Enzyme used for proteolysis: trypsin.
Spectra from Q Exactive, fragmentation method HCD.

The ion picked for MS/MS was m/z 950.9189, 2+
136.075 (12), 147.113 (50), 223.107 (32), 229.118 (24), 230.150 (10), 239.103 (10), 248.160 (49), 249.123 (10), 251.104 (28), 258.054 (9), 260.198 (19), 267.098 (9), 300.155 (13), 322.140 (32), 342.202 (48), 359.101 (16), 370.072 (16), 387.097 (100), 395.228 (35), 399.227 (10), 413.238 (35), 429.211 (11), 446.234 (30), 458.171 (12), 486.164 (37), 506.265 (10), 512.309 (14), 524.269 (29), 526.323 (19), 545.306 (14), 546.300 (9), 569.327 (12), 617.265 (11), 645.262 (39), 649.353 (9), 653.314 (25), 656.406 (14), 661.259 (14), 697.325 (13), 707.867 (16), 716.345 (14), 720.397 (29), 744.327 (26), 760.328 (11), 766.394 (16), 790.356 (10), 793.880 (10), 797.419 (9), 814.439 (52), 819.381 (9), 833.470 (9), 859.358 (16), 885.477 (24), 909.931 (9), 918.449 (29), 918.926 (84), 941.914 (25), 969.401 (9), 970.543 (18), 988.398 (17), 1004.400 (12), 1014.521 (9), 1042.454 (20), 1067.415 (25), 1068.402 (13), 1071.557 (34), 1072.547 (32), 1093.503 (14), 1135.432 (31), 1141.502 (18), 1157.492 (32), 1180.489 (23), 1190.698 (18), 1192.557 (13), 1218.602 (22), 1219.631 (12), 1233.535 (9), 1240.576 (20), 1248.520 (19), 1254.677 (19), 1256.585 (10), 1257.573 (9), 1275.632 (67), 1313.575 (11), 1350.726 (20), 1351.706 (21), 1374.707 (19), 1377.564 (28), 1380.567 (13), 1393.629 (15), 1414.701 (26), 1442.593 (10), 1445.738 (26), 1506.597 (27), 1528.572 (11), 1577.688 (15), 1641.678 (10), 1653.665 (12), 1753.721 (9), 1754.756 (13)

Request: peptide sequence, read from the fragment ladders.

Given a precursor m/z of 950.9189 and a charge of 2+, the neutral mass equals 1899.823 Da.

y ladder (C-terminus first), start = water + proton (19.018):
y1 147.113: +128.095 = K
y2 248.160: +101.047 = T
y3 395.228: +147.068 = F
y4 524.269: +129.041 = E
y5 653.314: +129.045 = E
y6 766.394: +113.080 = L/I
y? 1157.492: +391.098 = an unread stretch
y? 1393.629: +236.137 = possibly H + V (order not shown)
End of the y ladder to MH+: 507.20 = an unread stretch

b ladder, starting at 1.007 for a proton, read from the N-terminus:
b2 251.104: +250.097 = possibly S + Y (order not shown)
b3 322.140: +71.036 = A
b? 645.262: +323.122 = possibly H + W (order not shown)
b? 744.327: +99.065 = V
b? 859.358: +115.031 = D
b? 988.398: +129.040 = E
b? 1135.432: +147.034 = M(+15.99)
b? 1248.520: +113.088 = L/I
b? 1377.564: +129.044 = E
b? 1506.597: +129.033 = E
b? 1653.665: +147.068 = F
Delta (MH+ - H2O - last b): 229.15 = possibly K + T (order not shown)

The complement of y 1393.629 lies 186.07 from b 322.140: possibly W, or A + D, or E + G (order not shown)
The complement of y 1393.629 lies 137.05 from b 645.262: H

Reading, N- to C-terminus: (250.097 Da)A(186.07 Da)HVDEM[Oxidation]LEEFTK (unresolved stretches are given as masses). I and L are not distinguished.

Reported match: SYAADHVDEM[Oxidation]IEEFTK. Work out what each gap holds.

- SY: calculated 250.095, observed 250.097
- AD: calculated 186.064, observed 186.07
Peptide mass: 1899.820 Da (calculated).

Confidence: 99%
What each peak is: imm. Y 136.08, y1 147.11, a2 223.11, y2-18 230.15, y2 248.16, b2 251.10, b3 322.14, y3 395.23, y4-18 506.27, y4 524.27, a6 617.27, b6 645.26, y5 653.31, y11(2+) 697.33, b7 744.33, y6 766.39, y13(2+) 790.36, b8 859.36, precursor-18(2+) 941.91, b9 988.40, y9-64 1093.50, b10 1135.43, y9 1157.49, b11 1248.52, y10 1256.59, b12 1377.56, y11 1393.63, b13 1506.60, b14 1653.67